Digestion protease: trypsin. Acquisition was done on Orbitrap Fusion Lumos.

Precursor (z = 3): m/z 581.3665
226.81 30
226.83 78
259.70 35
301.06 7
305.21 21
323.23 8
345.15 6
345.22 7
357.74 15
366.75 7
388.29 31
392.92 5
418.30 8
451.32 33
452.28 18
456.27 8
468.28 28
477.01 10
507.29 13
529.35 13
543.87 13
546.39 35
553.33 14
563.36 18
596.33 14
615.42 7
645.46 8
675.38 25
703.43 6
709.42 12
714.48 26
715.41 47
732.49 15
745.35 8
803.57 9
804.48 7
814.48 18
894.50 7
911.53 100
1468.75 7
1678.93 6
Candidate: K[+304.2071]IVSVPVGEALLGR (0.90); [+304.2071]-KIVSVPVGEALLGR (0.05)
The site of the modification is ambiguous.
PTMs: a TMTpro tag on K1; Elemental formula: C73[13C]7H141N19[15N]2O21; Calculated mass: 1741.0786 Da; Explained intensity: 42%; Bond coverage: 8 of 13; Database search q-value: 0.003; Taxon: Bdellovibrio bacteriovorus
Labelled peaks for the leading candidate:
226.81 30 ?
226.83 78 ?
259.70 35 ?
301.06 7 ?
305.21 21 whole tag
323.23 8 ?
345.15 6 ?
345.22 7 y3
357.74 15 b4-H2O 2+
366.75 7 b4 2+
388.29 31 ?
392.92 5 ?
418.30 8 ?
451.32 33 ?
452.28 18 ?
456.27 8 y9 2+
468.28 28 ?
477.01 10 ?
507.29 13 ?
529.35 13 y5
543.87 13 ?
546.39 35 b2
553.33 14 ?
563.36 18 ?
596.33 14 ?
615.42 7 ?
645.46 8 b3
675.38 25 ?
703.43 6 ?
709.42 12 ?
714.48 26 b4-H2O
715.41 47 y7
732.49 15 b4
745.35 8 ?
803.57 9 ?
804.48 7 ?
814.48 18 y8
894.50 7 y9-NH3
911.53 100 y9
1468.75 7 ?
1678.93 6 ?